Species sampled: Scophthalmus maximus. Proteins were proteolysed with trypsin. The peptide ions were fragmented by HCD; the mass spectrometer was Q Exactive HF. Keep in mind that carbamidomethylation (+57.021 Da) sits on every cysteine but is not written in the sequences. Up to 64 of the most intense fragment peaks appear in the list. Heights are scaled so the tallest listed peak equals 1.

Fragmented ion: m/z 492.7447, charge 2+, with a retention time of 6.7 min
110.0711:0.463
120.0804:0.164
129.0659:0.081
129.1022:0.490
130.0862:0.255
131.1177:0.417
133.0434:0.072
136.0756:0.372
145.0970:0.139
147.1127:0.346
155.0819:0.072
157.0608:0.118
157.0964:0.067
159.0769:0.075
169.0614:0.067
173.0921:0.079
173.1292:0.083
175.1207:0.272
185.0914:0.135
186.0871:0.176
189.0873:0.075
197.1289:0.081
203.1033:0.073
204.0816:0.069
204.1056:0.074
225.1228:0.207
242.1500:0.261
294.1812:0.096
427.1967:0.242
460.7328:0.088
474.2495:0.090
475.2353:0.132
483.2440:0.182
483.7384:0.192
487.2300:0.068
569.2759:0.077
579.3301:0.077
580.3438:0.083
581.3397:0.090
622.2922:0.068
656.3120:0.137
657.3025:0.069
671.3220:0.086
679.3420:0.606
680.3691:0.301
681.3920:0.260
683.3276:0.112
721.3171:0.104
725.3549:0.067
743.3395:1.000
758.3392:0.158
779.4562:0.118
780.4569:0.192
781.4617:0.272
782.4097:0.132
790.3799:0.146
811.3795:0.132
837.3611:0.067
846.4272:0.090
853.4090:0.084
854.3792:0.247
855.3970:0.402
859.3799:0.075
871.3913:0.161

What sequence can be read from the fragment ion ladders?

The precursor has m/z 492.7447 and charge 2+, which gives a neutral mass of 983.475 Da.

y series from the C-terminal end, starting value H2O + H+ (19.018):
y1 147.1127: +128.0949 = K
y2 294.1812: +147.0685 = F
y 569.2759: +275.0947 = a gap that may be M(+15.99) + Q (this step gives no order)
y 656.3120: +87.0361 = S
y 743.3395: +87.0275 = S
y 871.3913: +128.0518 = Q
What remains between the final y ion and the whole peptide (MH+)? 113.09 = L/I

These singly charged ions give only part of the sequence: LQSS<275.0947>FK. Read L as L or I.

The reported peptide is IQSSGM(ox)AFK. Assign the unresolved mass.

- GM(ox)A: calculated 275.094, observed 275.0947
Its calculated mass is 983.475 Da, and the precursor gives 983.475.

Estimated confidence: very strong, 99%
Ion assignments:
147.1127 y1
294.1812 y2
569.2759 y5
656.3120 y6
743.3395 y7
871.3913 y8
242.1500 b2
129.1022 y1-H2O
130.0862 y1-NH3
679.3420 y7-CH4SO
854.3792 y8-NH3
427.1967 y8-H2O++
225.1228 b2-NH3
483.7384 p-H2O++
120.0804 F immonium